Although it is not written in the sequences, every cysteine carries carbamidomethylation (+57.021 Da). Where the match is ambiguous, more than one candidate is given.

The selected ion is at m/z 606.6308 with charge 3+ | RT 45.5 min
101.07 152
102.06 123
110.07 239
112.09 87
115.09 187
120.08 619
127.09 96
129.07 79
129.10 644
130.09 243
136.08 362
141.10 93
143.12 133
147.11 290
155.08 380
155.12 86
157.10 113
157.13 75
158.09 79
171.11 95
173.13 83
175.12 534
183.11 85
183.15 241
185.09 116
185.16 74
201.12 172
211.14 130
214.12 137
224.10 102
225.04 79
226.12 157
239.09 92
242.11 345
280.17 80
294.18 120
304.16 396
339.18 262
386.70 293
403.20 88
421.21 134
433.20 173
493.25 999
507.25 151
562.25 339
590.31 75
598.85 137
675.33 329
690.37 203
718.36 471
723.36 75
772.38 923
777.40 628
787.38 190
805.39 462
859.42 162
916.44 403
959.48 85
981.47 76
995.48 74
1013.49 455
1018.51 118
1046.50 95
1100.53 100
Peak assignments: 101.07 = Q immonium | 102.06 = E immonium | 112.09 = R-NH3 immonium | 155.08 = a2 | 157.10 = int SP-CO | 158.09 = y1-NH3 | 175.12 = y1 | 183.15 = int PL-CO | 185.09 = int SP | 211.14 = int PL | 224.10 = int SPG-H2O | 226.12 = int PQ | 242.11 = int SPG | 304.16 = y2 | 339.18 = b3 | 386.70 = y6^2 | 403.20 = b8^2 | 421.21 = y7-H2O^2 | 433.20 = y3 | 493.25 = b5 | 507.25 = y9^2 | 562.25 = y4 | 590.31 = b6 | 675.33 = y5 | 690.37 = a7 | 718.36 = b7 | 772.38 = y6 | 777.40 = a8 | 787.38 = b8-H2O | 805.39 = b8 | 859.42 = y7 | 916.44 = y8 | 959.48 = b10 | 995.48 = y9-H2O | 1013.49 = y9 | 1018.51 = a11 | 1046.50 = b11 | 1100.53 = y10
Ranked matches: {"(pyro)-QARPGPQSPGSPLEEER": "99%"}
Chemical formula: C76H120N24O28 | Calculated mass: 1816.8704 Da | Error: +0.1 ppm

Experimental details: In terms of species, the sample is from Homo sapiens. The sample: material: peripheral blood mononuclear cells; treatment: inflammatory stimulation plus dexamethasone; extract: cytoplasmic proteins. The digest was prepared with trypsin. Fragmentation technique: HCD.